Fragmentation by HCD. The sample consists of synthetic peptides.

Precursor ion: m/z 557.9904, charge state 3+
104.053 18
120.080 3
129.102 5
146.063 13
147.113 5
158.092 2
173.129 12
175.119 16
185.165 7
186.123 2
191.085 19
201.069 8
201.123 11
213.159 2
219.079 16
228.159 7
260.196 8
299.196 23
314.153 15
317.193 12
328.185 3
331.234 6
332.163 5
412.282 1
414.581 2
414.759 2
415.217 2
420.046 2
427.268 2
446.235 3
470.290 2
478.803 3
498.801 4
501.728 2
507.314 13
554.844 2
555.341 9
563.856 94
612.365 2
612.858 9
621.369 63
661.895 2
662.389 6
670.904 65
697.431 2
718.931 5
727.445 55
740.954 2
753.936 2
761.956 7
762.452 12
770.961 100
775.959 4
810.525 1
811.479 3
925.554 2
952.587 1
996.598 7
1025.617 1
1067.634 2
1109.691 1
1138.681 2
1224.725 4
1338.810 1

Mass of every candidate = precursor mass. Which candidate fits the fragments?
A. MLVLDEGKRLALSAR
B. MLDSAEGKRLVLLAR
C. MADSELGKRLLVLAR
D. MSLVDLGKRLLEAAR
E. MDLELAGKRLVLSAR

Candidate D: MSLVDLGKRLLEAAR.

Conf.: 99%
Interpreted peaks:
mz,ion
175.12,y1
317.19,y3
446.24,y4
414.76,y7(2+)
478.80,y8(2+)
507.31,y9(2+)
563.86,y10(2+)
621.37,y11(2+)
670.90,y12(2+)
727.45,y13(2+)
770.96,y14(2+)
219.08,b2
332.16,b3
158.09,y1-NH3
811.48,y7-NH3
470.29,y8-NH3(2+)
996.60,y9-NH3
498.80,y9-NH3(2+)
555.34,y10-NH3(2+)
612.37,y11-H2O(2+)
612.86,y11-NH3(2+)
661.90,y12-H2O(2+)
662.39,y12-NH3(2+)
718.93,y13-NH3(2+)
761.96,y14-H2O(2+)
762.45,y14-NH3(2+)
201.07,b2-H2O
314.15,b3-H2O
191.09,a2
173.13,int SL-CO
185.17,int LV-CO
186.12,int GK
201.12,int SL
213.16,int LV
328.19,int LVD
415.22,int SLVD
104.05,immonium M